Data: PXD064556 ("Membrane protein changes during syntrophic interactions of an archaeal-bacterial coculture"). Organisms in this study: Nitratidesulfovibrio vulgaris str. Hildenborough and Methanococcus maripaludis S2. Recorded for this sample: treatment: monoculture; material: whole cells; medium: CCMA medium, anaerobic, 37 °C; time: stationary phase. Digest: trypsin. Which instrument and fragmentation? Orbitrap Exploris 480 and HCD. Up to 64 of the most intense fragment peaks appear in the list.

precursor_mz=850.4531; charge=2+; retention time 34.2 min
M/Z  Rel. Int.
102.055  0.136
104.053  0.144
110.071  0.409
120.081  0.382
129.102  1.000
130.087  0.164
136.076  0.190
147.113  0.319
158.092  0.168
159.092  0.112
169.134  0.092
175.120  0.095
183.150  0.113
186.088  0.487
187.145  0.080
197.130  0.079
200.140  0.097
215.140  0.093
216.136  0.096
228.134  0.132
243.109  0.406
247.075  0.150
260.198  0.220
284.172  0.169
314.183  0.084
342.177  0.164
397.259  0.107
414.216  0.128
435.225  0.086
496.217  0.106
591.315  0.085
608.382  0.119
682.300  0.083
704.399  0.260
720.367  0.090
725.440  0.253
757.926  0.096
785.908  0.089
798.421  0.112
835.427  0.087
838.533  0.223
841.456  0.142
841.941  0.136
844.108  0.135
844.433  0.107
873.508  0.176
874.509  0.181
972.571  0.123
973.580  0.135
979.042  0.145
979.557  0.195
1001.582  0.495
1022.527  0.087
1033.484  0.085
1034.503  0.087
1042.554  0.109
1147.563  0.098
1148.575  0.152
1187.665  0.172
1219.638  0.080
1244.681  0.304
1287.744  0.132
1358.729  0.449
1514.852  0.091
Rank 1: NAGVNGWYLSQILHK
P(correct): 0.50
Other candidates: NAGVNGWYLSQLLHK (confidence 0.50)
Neutral mass: 1698.892 Da
Explained peaks, taking the likeliest candidate:
| m/z | ion |
|---|---|
| 110.071 | immonium H |
| 129.102 | y1-H2O |
| 130.087 | y1-NH3 |
| 136.076 | immonium Y |
| 147.113 | y1 |
| 158.092 | a2 |
| 159.092 | immonium W |
| 186.088 | b2 |
| 228.134 | int AGV |
| 243.109 | b3 |
| 284.172 | y2 |
| 314.183 | a4 |
| 342.177 | b4 |
| 397.259 | y3 |
| 496.217 | b6-NH3 |
| 682.300 | b7-NH3 |
| 725.440 | y6 |
| 841.456 | p-H2O++ |
| 841.941 | p-NH3++ |
| 1001.582 | y8 |
| 1187.665 | y9 |
| 1244.681 | y10 |
| 1358.729 | y11 |